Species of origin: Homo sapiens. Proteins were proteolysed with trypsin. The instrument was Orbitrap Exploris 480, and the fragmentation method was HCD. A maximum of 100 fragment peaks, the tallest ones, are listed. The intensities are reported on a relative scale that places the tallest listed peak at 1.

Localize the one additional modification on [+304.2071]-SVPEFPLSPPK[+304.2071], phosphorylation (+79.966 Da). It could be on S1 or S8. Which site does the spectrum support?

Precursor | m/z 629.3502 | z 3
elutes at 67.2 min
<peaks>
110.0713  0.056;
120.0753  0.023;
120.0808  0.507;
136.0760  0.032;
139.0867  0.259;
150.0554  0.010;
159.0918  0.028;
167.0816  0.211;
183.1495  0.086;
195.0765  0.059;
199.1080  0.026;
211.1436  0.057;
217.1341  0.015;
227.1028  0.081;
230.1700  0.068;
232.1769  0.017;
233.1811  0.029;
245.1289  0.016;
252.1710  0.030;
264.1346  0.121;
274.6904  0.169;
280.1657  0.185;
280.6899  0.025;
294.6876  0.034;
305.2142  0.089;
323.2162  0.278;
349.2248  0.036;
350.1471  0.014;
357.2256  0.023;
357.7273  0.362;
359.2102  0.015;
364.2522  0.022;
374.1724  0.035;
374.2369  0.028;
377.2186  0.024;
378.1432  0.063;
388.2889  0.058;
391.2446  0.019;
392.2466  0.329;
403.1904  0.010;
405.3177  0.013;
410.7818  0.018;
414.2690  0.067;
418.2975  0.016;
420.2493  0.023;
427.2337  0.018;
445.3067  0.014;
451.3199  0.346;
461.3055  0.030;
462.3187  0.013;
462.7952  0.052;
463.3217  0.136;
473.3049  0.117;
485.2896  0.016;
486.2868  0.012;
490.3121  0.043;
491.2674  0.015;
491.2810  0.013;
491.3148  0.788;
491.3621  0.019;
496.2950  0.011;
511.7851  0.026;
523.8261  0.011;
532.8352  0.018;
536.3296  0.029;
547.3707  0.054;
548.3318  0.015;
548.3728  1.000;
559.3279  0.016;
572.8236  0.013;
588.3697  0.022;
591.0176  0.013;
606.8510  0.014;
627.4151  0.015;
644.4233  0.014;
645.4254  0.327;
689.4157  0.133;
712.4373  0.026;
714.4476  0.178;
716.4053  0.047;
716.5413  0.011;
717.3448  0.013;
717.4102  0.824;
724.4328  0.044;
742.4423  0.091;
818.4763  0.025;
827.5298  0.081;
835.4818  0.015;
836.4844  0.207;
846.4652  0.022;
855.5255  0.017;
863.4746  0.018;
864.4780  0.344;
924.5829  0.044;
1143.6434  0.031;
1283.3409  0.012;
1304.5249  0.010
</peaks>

The site turns out to be S8: [+304.2071]-SVPEFPLS[+79.9663]PPK[+304.2071]. Agreement with b2 at 491.3148, b4 at 717.4102 and b5 at 864.4780 is found for S8 but not for S1.

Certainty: very strong, 99%
Peak labels: y1 = 451.3199; y2 = 548.3728; y2++ = 274.6904; y3 = 645.4254; y3++ = 323.2162; y6++ = 511.7851; b1 = 392.2466; b2 = 491.3148; b3 = 588.3697; b4 = 717.4102; b5 = 864.4780; y3-H2O = 627.4151; y4-H3PO4 = 714.4476; y4-H3PO4++ = 357.7273; y5-H3PO4 = 827.5298; y5-H3PO4++ = 414.2690; y6-H3PO4 = 924.5829; y6-H3PO4++ = 462.7952; y7-H3PO4++ = 536.3296; b2-H2O = 473.3049; b5-H2O = 846.4652; b8-H3PO4 = 1143.6434; a1 = 364.2522; a2 = 463.3217; a4 = 689.4157; a5 = 836.4844; internal PL-CO = 183.1495; internal PE-CO = 199.1080; internal PL = 211.1436; internal FP-CO = 217.1341; internal PE = 227.1028; internal FP = 245.1289; internal PEF = 374.1724; internal PLS[+79.9663] = 378.1432; immonium F = 120.0808; cleaved tag = 305.2142